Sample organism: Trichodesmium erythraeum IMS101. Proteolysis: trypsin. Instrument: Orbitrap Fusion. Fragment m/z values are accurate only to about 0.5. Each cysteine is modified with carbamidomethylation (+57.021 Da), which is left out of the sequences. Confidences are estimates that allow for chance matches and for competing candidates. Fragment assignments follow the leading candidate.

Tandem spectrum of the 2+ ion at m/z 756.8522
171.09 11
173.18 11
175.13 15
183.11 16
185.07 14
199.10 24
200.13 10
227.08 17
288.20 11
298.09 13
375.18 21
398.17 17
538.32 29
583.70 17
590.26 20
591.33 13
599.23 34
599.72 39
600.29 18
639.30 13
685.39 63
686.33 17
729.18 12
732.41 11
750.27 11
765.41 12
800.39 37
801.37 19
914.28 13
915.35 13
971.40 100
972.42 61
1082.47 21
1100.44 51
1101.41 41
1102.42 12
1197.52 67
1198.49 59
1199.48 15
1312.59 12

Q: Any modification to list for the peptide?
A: None.

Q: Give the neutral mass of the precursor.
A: 1511.690 Da, found by subtracting 1.00728 from the m/z and multiplying the difference by 2.

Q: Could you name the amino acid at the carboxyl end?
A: Arginine, written R.

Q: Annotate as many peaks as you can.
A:
ion	m/z
a2	173.18
y1	175.13
b2-H2O	183.11
y2	288.20
b3-H2O	298.09
y3	375.18
y4	538.32
y10-H2O²⁺	590.26
b6	599.23
y10²⁺	599.72
y5	685.39
y5 13C	686.33
y6	800.39
y6 13C	801.37
y7	914.28
y8	971.40
y8 13C	972.42
y9-H2O	1082.47
y9	1100.44
y9 13C	1101.41
y10	1197.52
y10 13C	1198.49
y11	1312.59

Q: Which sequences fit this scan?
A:
1. LSDPEGNDFYSLR [99%]

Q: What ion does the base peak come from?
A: The annotation at m/z 971.40 is y8, which stands for the last 8 residues (GNDFYSLR), charge 1+.